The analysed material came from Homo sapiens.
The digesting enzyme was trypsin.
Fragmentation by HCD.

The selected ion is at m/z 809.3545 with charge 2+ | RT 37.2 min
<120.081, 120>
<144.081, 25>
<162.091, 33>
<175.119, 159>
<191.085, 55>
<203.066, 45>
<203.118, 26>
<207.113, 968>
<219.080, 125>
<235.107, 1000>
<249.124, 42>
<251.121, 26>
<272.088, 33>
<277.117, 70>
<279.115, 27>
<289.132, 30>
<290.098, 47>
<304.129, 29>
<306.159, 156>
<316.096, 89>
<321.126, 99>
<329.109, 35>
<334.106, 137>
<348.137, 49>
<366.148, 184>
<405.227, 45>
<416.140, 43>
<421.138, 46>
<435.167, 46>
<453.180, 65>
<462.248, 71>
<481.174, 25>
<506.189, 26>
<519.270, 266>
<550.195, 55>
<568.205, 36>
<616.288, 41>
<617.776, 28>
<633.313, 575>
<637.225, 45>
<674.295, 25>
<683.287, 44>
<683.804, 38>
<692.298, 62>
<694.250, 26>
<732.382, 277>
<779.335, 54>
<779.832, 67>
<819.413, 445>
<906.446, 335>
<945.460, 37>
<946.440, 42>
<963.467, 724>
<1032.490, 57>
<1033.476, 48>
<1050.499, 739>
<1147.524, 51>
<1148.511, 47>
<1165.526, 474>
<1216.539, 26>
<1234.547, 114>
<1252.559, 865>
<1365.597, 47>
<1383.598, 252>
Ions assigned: 175.119: y1 +R; 306.159: y2 +M; 405.227: y3 +V; 462.248: y4 +G; 519.270: y5 +G; 633.313: y6 +N; 732.382: y7 +V; 819.413: y8 +S; 906.446: y9 +S; 963.467: y10 +G; 1050.499: y11 +S; 1165.526: y12 +D; 1252.559: y13 +S; 1383.598: y14 +M; 692.298: y14++; 235.107: b2 +SF; 366.148: b3 +M; 453.180: b4 +S; 568.205: b5 +D; 289.132: y2-NH3; 616.288: y6-NH3; 945.460: y10-H2O; 946.440: y10-NH3; 1032.490: y11-H2O; 1033.476: y11-NH3; 1147.524: y12-H2O; 1234.547: y13-H2O; 617.776: y13-H2O++; 1365.597: y14-H2O; 348.137: b3-H2O; 435.167: b4-H2O; 550.195: b5-H2O; 637.225: b6-H2O; 694.250: b7-H2O; 207.113: a2; 191.085: int MS-CO; 203.066: int SD; 219.080: int MS; 251.121: int FM-CO; 272.088: int SDS-H2O; 279.115: int FM; 290.098: int SDS; 316.096: int MSD-H2O; 334.106: int MSD; 421.138: int MSDS; 481.174: int FMSD; 120.081: immonium F
Matches: {"SFMSDSGSSVNGGVMR": 0.99}
Formula: C64H104N20O25S2; Theoretical neutral mass: 1616.6923 Da; Matched intensity: 93%; Source protein: Mineralocorticoid receptor (NR3C2, P08235); Species: Homo sapiens; Precursor neutral mass: 1616.694 Da